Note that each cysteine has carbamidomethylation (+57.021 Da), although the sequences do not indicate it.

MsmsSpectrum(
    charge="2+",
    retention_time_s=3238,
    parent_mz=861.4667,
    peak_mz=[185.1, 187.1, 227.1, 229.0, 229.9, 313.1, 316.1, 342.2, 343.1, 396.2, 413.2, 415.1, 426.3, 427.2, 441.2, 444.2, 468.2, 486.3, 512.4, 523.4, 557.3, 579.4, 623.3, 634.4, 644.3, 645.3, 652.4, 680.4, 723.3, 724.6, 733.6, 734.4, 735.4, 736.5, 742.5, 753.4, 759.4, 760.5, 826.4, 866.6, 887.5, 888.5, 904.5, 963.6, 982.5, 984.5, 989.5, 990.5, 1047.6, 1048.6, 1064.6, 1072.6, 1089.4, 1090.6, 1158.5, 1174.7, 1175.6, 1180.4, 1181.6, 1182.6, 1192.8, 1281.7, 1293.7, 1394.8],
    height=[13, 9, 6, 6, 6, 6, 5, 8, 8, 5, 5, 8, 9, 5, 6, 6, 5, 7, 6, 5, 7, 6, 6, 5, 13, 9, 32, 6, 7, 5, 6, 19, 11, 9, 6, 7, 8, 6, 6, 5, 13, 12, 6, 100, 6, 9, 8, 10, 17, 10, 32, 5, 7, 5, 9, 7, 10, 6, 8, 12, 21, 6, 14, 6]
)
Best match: LDVTTQTPLTPEQLR[+10.0083] (99%)
Matched intensity: 48%
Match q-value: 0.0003
Organism: Homo sapiens
Neutral mass: 1720.919 Da
Order not shown by the fragments: L1-D2, P11-E12, Q13-L14
Peaks accounted for:
185.1  y1
426.3  y3
652.4  y5
753.4  y6
866.6  y7
963.6  y8
1064.6  y9
1192.8  y10
1293.7  y11
1394.8  y12
229.0  b2
759.4  b7
634.4  y5-18
1047.6  y9-17
1174.7  y10-18
1175.6  y10-17
512.4  b5-18
742.5  b7-17
1048.6  y9-17 iso1

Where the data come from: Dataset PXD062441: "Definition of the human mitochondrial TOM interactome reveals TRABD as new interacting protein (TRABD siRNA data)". The biological source of the sample is Homo sapiens. Sample details: strain: HEK293 Flp-In T-REx; material: whole cell lysate; medium: SILAC DMEM high glucose with 10% dialyzed FBS; time: 72 h after siRNA transfection; silac mix: TRABD siRNA versus non-targeting siRNA. Proteins were cut into peptides with trypsin. Which instrument and fragmentation? Orbitrap Ascend and HCD. Low-resolution MS/MS; allow 0.5 m/z on fragment masses.